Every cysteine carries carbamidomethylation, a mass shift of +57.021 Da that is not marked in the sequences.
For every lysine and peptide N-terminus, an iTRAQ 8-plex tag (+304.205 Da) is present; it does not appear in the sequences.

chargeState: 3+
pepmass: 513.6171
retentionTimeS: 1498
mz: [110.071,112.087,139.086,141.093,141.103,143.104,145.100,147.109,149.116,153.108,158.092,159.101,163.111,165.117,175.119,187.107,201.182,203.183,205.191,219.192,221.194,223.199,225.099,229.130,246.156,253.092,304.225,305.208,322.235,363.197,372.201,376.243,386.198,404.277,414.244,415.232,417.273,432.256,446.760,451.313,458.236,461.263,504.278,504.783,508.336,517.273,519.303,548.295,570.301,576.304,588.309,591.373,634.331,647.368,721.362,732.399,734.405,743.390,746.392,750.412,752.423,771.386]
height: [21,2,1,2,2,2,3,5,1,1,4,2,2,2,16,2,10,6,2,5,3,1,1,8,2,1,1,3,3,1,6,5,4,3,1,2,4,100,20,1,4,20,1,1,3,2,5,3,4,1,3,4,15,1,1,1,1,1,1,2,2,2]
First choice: VDDHLM(ox)GK
Confidence: 99%
Modifications: oxidation on M6; Formula: C52[13C]14H111N17[15N]2O20S; Theoretical neutral mass: 1537.8384 Da; Precursor error: -5.8 ppm; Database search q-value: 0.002
Explained peaks: 451.313: y1; 508.336: y2; 404.277: b1; 519.303: b2; 634.331: b3; 771.386: b4; 386.198: b4++; 246.156: y2-NH3++; 591.373: y3-CH4SO; 743.390: a4; 110.071: Imm-H; 305.208: whole tag

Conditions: organism=Capra hircus. Sample details: strain: Anhui white goat; material: ovary; itraq mix: prepubertal and pubertal ovaries. Enzyme used for proteolysis: trypsin. The spectra were recorded on Q Exactive HF.